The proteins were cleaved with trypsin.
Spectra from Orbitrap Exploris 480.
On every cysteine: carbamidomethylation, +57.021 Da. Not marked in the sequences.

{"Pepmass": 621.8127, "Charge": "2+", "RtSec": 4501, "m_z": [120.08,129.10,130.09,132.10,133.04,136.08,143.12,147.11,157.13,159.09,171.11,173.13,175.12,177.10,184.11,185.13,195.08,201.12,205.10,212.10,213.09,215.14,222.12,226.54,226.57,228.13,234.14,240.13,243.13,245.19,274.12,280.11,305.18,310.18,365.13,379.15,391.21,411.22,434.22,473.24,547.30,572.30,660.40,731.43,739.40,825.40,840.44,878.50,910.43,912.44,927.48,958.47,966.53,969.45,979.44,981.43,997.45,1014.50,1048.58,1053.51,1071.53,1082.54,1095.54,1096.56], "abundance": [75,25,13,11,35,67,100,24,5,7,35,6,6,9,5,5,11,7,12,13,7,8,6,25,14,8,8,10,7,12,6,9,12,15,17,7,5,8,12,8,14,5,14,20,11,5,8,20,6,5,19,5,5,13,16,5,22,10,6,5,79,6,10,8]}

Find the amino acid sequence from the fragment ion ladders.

Precursor (2+) at m/z 621.8127: neutral mass 1241.611 Da.

y series, C-terminal residue first, counted from water plus a proton (19.018):
y1 147.11: +128.09 = K
y2 234.14: +87.03 = S
y3 305.18: +71.04 = A
y4 434.22: +129.04 = E
y5 547.30: +113.08 = L/I
y6 660.40: +113.10 = L/I
y7 731.43: +71.03 = A
y8 878.50: +147.07 = F
y10 1095.54: +217.04 = possibly C(+57.02) + G
Gap between the last y ion and the whole peptide (MH+): 147.08 = F

b series | from N-terminus | start H+ (1.007):
b2 205.10: +204.09 = possibly F + G
b3 365.13: +160.03 = C(+57.02)

Between the cleavages of b 205.10 and y 1095.54, by the precursor mass: 57.01 = G

The sequence assigned to this spectrum is FGCFALIEASK, and its computed mass is 1241.611 Da. Note that the steps do not separate L from I.

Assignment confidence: near certain, 99%
Fragment ions: 147.11 [y1 +K], 234.14 [y2 +S], 305.18 [y3 +A], 434.22 [y4 +E], 547.30 [y5 +I], 660.40 [y6 +L], 731.43 [y7 +A], 878.50 [y8 +F], 1095.54 [y10 +GC], 205.10 [b2 +FG], 365.13 [b3 +C], 129.10 [y1-18], 130.09 [y1-17], 177.10 [a2], 120.08 [imm F], 133.04 [imm C(cam)]